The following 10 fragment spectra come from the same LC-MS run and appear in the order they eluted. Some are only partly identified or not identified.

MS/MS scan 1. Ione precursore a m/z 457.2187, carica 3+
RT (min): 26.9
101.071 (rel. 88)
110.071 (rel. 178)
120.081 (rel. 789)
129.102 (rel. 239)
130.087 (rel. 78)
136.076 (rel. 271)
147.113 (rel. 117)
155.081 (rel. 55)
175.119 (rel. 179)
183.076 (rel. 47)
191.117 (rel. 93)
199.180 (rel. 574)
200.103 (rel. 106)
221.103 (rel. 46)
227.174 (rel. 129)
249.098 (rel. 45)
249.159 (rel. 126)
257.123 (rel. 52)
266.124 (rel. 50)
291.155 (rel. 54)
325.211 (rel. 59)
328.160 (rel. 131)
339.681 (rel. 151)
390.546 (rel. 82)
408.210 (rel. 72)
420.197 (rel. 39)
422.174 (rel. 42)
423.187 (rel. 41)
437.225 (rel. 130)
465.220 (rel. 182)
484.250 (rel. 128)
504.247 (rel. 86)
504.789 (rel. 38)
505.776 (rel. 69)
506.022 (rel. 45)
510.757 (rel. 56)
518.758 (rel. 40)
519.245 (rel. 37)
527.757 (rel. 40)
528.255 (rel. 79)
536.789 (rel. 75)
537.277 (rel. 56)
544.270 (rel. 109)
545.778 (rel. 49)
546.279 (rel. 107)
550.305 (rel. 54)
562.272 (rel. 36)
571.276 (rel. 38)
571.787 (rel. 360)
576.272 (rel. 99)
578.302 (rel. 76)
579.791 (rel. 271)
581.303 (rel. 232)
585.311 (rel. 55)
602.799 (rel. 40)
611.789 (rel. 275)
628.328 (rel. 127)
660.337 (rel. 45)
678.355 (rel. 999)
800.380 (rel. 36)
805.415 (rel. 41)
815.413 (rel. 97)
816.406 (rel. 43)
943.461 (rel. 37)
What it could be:
1) FADRSQLEM[Oxidation]EK - 99%
Mods: oxidation on M9 | Error: -0.1 ppm | Explained intensity: 28% | Protein match: Protein phosphatase 1 regulatory subunit 12A (Ppp1r12a, Q9DBR7)
Annotated peaks:
147.113	y(1)
423.187	y(3)
518.758	y(8)++
576.272	y(9)++
611.789	y(10)++
129.102	y(1)-H2O
130.087	y(1)-NH3
816.406	y(7)-CH4SO
544.270	y(9)-CH4SO++
579.791	y(10)-CH4SO++
191.117	a(2)
101.071	imm Q
120.081	imm F
Probable second peptide in the scan: LLAQQHPPPPDR [z=3] - y(1) 175.119, b(2) 227.174, y(4) 484.250, y(5) 581.303, y(6) 678.355, y(7) 815.413

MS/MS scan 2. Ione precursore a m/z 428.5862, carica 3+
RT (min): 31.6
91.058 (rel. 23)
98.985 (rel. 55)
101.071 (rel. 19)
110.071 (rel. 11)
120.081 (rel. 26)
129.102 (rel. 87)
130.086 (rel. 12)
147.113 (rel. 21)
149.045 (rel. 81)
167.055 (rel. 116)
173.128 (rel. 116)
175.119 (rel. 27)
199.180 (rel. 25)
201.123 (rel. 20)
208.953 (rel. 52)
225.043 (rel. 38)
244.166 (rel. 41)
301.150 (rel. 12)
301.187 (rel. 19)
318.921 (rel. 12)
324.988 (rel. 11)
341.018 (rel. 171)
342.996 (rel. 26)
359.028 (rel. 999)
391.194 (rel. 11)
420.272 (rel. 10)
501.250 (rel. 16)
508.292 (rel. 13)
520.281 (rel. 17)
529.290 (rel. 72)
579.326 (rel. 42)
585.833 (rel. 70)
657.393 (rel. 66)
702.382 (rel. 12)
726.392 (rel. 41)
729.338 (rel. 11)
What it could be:
1) ILQRAPTISER - 90%
Mods: none | Error: +0.8 ppm | Explained intensity: 11%
Annotated peaks:
175.119	y(1)
391.194	y(3)
702.382	y(6)
529.290	y(9)++
585.833	y(10)++
520.281	y(9)-H2O++
199.180	a(2)
101.071	imm Q

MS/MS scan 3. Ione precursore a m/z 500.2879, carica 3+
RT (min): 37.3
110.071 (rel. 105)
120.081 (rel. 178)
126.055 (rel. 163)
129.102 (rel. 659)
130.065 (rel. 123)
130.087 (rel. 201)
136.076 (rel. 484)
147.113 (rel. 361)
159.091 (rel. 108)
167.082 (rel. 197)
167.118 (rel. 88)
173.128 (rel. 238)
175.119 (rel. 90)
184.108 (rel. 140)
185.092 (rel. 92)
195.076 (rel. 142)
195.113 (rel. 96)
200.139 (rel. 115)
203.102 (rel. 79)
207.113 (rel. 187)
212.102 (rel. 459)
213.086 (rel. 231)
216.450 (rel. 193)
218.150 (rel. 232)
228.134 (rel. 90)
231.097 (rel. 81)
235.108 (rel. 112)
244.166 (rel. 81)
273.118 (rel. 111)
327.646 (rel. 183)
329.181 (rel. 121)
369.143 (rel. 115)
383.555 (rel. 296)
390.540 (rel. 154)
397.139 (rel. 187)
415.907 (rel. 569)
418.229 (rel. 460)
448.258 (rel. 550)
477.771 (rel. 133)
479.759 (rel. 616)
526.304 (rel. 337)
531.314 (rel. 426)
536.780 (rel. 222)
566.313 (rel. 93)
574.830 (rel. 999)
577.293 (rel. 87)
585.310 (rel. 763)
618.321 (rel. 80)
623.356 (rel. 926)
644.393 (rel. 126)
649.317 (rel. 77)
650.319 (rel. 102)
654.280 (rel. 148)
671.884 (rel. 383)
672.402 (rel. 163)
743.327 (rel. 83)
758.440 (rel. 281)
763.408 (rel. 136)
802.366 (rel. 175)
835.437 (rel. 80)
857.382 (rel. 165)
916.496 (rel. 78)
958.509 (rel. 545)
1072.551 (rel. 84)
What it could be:
1) GVPPPPTVRGAPTPR - 90%
Mods: none | Error: +0.2 ppm | Explained intensity: 30% | Protein match: KH domain-containing, RNA-binding, signal transduction-associated protein 1 (Khdrbs1, Q60749)
Annotated peaks:
175.119	y(1)
526.304	y(10)++
574.830	y(11)++
623.356	y(12)++
415.907	y(12)+++
671.884	y(13)++
448.258	b(5)
566.313	y(11)-NH3++
129.102	a(2)

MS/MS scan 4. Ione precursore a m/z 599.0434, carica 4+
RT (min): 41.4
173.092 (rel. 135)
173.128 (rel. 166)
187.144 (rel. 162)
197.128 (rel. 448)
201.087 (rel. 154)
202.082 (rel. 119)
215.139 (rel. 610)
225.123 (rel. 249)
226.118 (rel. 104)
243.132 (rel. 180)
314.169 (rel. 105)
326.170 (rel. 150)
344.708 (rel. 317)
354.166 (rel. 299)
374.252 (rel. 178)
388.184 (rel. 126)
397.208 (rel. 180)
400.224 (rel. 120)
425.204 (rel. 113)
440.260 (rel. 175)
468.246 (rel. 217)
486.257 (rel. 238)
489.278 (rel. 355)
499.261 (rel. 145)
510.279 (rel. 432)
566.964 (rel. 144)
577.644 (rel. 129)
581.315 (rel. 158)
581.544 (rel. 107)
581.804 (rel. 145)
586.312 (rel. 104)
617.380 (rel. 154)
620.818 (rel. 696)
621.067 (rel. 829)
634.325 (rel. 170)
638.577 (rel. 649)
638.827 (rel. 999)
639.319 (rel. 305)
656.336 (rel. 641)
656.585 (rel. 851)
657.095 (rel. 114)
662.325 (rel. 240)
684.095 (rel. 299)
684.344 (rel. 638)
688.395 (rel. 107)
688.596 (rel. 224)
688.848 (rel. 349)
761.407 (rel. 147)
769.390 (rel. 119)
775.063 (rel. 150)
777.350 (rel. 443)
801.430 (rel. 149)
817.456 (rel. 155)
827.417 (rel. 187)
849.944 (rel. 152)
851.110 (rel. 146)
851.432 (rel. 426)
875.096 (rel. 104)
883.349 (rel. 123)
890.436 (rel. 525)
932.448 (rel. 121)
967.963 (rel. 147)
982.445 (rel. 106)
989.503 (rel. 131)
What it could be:
1) NKETLSNETVSSNVIDYGHASK - 90%
Mods: none | Error: -2.6 ppm | Explained intensity: 14%
Annotated peaks:
499.261	y(5)
662.325	y(6)
777.350	y(7)
890.436	y(8)
989.503	y(9)
688.848	y(13)++
586.312	b(5)
226.118	b(2)-NH3
769.390	b(7)-H2O
388.184	int VSSN

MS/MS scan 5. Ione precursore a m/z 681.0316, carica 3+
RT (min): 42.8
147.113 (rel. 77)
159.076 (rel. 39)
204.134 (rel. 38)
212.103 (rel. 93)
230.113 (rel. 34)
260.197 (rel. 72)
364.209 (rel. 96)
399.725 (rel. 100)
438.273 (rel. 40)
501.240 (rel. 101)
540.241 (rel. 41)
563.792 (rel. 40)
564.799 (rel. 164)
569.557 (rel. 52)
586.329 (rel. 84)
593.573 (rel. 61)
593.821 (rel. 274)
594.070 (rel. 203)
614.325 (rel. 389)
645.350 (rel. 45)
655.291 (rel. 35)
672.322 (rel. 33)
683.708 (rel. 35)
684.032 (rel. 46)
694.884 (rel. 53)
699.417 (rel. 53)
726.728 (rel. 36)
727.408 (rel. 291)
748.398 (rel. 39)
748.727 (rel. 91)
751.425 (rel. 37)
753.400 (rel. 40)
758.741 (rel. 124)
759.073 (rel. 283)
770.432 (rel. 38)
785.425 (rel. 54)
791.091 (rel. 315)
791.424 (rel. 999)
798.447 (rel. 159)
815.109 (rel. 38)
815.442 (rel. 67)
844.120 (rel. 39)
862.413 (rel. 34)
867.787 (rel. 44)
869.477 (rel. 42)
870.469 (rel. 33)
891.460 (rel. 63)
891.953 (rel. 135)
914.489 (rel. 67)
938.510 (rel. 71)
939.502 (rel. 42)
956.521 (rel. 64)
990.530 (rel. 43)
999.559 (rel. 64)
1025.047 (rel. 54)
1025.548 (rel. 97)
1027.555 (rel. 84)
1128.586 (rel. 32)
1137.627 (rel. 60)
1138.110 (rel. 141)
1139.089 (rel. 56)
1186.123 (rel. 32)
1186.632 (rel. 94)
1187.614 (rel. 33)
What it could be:
1) [Gln->pyro-Glu]-QTAQQIVSHVQNKGTPPPK - 90%
Mods: cyclisation to pyroglutamate on the N-terminus | Error: -1.1 ppm | Explained intensity: 6% | Protein match: Constitutive coactivator of PPAR-gamma-like protein 1 (FAM120A, Q6A0A9)
Annotated peaks:
147.113	y(1)
438.273	y(4)
645.350	y(12)++
694.884	y(13)++
751.425	y(14)++
540.241	b(5)
956.521	y(18)-H2O++
Probable second peptide in the scan: RGAESILAASAPPQHQERPGAVAIGSVRGQTTGK [z=5] - y(2) 204.134, b(5) 501.240, b(6) 614.325, b(7) 727.408, b(8) 798.447, b(9) 869.477, y(10) 990.530, b(11) 1027.555

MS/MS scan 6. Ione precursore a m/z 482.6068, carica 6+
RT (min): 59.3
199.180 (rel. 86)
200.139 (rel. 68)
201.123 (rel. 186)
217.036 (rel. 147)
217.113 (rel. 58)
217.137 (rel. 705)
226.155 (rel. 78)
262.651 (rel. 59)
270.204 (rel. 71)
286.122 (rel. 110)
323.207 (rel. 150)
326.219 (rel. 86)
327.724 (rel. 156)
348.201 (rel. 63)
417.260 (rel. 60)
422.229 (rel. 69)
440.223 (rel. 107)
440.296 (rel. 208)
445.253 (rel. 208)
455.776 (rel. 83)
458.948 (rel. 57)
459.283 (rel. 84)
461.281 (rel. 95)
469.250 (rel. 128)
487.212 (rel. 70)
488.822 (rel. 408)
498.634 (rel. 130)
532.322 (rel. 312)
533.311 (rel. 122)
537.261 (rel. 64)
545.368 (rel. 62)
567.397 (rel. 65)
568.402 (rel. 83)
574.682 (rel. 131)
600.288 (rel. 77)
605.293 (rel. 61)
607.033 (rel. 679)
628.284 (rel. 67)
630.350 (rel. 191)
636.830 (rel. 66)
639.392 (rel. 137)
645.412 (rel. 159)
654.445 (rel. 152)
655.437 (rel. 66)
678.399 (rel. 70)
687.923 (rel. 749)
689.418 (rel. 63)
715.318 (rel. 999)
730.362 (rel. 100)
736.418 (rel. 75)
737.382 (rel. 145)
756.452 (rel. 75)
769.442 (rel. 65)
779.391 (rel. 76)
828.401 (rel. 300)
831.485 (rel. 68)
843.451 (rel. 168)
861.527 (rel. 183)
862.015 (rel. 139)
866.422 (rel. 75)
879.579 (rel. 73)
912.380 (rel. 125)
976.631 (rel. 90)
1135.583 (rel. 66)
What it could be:
1) MISGRPAMDIPPIHPGMIPPKPLIRR - 90%
Mods: none | Error: -1.7 ppm | Explained intensity: 46% | Protein match: Protein PRRC2C (Prrc2c, Q3TLH4)
Annotated peaks:
654.445	y(5)
327.724	y(5)++
879.579	y(7)
440.296	y(7)++
976.631	y(8)
488.822	y(8)++
326.219	y(8)+++
545.368	y(9)++
639.392	y(11)++
687.923	y(12)++
458.948	y(12)+++
756.452	y(13)++
861.527	y(15)++
574.682	y(15)+++
607.033	y(16)+++
217.137	a(2)
286.122	int PGM
323.207	int PPK
348.201	int PIH
445.253	int PPIH
459.283	y(12)+++ isotope

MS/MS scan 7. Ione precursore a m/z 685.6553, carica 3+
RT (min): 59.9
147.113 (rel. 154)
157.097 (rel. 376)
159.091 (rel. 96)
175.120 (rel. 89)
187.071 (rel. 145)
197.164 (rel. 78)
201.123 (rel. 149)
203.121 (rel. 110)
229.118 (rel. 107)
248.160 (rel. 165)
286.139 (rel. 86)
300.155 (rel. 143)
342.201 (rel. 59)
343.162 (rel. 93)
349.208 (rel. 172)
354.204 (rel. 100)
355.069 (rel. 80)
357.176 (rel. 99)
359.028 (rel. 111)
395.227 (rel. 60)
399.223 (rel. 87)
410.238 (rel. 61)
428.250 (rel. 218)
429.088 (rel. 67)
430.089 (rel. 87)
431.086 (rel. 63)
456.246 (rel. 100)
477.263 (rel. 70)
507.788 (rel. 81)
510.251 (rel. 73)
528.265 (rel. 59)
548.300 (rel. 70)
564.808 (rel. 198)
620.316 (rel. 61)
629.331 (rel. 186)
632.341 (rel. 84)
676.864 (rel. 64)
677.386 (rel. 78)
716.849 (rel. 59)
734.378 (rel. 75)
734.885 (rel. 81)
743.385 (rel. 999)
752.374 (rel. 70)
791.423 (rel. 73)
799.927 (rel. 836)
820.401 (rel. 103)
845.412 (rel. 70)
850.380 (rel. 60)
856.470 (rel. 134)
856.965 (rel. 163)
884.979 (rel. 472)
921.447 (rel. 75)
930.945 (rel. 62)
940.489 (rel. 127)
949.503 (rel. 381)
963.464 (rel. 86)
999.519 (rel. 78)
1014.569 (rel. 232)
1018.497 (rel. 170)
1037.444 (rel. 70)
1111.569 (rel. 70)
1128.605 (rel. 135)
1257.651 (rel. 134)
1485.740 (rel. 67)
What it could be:
1) MGLSM[Oxidation]DRMVPTGMGASLER - 45%
2) MGLSMDRM[Oxidation]VPTGMGASLER - 30%
3) M[Oxidation]GLSMDRMVPTGMGASLER - 15%
The fragments leave the site open.
Protein match: Heterogeneous nuclear ribonucleoprotein M (Hnrnpm, Q9D0E1)
Annotated peaks (first sequence):
175.120	y(1)
632.341	y(6)
820.401	y(8)
921.447	y(9)
1018.497	y(10)
1037.444	b(9)
Probable second peptide in the scan: GVEGLIDIENPNRVAQTTK [z=3] - y(1) 147.113, b(2) 157.097, y(2) 248.160, b(3) 286.139, b(4) 343.162, y(3) 349.208, b(5) 456.246, y(9) 1014.569, y(11) 1257.651

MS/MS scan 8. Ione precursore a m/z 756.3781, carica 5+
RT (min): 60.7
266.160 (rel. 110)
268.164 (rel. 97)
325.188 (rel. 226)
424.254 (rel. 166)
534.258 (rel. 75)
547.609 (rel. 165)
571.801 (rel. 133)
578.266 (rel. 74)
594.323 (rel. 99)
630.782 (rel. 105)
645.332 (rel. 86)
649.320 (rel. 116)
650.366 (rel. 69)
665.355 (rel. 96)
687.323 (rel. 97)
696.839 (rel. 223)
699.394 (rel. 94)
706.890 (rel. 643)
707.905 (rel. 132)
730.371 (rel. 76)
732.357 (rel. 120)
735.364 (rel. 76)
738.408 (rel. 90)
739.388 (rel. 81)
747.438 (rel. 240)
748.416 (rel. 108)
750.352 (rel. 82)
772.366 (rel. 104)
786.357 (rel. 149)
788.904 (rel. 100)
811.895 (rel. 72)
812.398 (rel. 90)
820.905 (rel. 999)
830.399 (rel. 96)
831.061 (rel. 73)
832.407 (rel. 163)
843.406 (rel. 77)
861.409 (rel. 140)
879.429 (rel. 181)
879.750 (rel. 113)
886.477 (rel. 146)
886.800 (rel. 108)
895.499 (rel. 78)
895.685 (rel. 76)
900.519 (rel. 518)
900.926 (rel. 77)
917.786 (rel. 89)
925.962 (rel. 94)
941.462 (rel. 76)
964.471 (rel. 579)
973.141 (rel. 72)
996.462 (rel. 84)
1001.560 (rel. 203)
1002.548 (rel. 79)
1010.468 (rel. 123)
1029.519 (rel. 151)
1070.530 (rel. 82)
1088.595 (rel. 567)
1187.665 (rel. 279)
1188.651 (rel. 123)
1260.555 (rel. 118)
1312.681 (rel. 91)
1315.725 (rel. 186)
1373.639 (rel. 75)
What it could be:
1) KHPFYTSPALFMANHGQPIPGLISYSHHATGSADK - 90%
Mods: none | Error: +0.5 ppm | Explained intensity: 41% | Protein match: Gephyrin (Gphn, A0JNY3)
Annotated peaks:
649.320	y(7)
1010.468	y(10)
1260.555	y(12)
630.782	y(12)++
1373.639	y(13)
687.323	y(13)++
772.366	y(15)++
820.905	y(16)++
547.609	y(16)+++
925.962	y(18)++
830.399	y(24)+++
879.429	y(25)+++
973.141	y(28)+++
266.160	b(2)
861.409	b(7)
1029.519	b(9)
571.801	b(10)++
645.332	b(11)++
964.471	b(17)++
578.266	y(11)-H2O++
735.364	y(14)-NH3++
811.895	y(16)-H2O++
812.398	y(16)-NH3++
843.406	b(7)-H2O
941.462	b(8)-NH3
268.164	int IPG

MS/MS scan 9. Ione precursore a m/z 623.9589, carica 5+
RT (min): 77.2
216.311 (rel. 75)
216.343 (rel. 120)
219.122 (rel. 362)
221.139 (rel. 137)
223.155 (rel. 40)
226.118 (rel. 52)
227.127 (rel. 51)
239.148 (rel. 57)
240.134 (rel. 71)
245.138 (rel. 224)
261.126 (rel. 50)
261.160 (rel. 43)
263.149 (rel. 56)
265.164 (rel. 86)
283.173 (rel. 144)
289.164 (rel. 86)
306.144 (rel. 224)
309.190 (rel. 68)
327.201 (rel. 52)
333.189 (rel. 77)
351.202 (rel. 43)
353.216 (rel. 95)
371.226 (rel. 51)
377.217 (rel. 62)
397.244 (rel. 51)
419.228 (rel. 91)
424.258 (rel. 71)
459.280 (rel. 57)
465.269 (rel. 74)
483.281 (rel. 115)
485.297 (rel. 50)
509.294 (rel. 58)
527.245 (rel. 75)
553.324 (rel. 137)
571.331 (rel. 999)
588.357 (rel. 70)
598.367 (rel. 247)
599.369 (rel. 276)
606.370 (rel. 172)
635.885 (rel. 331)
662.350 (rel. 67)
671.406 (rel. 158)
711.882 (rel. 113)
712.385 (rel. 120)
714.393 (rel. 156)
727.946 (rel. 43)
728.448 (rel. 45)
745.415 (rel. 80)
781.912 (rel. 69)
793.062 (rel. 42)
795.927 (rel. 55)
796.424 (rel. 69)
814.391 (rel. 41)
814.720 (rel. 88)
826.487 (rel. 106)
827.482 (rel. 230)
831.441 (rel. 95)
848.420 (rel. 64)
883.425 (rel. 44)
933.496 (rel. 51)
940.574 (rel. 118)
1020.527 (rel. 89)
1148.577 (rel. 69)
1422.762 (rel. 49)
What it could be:
1) LEFLHKTPVEEVPAAIAPFQGRVLIGVGK - 60%
2) other - 40%
Annotated peaks:
635.885	y(12)++
424.258	y(12)+++
671.406	y(13)++
727.946	y(14)++
598.367	y(18)+++
662.350	b(11)++
1422.762	b(12)
711.882	b(12)++
795.927	b(14)++
831.441	b(15)++
712.385	b(12)++ isotope
728.448	y(14)++ isotope
796.424	b(14)++ isotope

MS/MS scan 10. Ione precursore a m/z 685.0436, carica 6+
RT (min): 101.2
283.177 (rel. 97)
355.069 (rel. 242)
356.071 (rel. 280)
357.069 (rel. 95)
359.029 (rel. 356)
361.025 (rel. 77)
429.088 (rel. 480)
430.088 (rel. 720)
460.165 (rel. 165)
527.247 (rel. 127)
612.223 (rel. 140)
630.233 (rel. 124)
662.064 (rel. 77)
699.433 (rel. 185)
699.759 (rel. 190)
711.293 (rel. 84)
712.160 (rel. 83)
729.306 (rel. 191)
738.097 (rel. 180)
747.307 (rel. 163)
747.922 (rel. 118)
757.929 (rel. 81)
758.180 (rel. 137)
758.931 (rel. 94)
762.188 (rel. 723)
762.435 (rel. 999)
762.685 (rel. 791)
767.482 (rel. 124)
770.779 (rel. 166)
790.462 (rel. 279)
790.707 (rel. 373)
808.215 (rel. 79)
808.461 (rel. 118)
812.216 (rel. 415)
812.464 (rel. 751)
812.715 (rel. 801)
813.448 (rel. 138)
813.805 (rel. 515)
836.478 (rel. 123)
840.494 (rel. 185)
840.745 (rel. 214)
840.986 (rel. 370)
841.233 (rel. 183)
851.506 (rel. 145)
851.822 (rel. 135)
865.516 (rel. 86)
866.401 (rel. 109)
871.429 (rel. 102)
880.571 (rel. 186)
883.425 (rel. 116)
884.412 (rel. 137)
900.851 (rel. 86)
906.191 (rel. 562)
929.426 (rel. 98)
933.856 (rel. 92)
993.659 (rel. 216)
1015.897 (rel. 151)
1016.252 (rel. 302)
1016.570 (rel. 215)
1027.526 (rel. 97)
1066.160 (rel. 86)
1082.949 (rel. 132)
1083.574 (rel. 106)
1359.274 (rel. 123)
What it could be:
1) ASDADSTVLSIGGSKPEDMLWFHRALTLLIILRHLTK - 60%
2) other - 40%
Annotated peaks:
767.482	y(6)
880.571	y(7)
993.659	y(8)
1066.160	y(17)++
906.191	y(22)+++
1015.897	y(26)+++
460.165	b(5)
747.307	b(8)
630.233	b(7)-H2O
729.306	b(8)-H2O
929.426	b(10)-H2O

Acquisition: Sample species: Mus musculus. Sample details: strain: NRAS-mutated mouse melanoma cells; material: cultured melanoma cells; medium: HAM F-12 with 10% fetal bovine serum; extract: anti-ARAF immunoprecipitation, on-bead tryptic digest. Proteolytic enzyme: trypsin. Peptides were fragmented with HCD and the spectra were recorded on Q Exactive HF-X.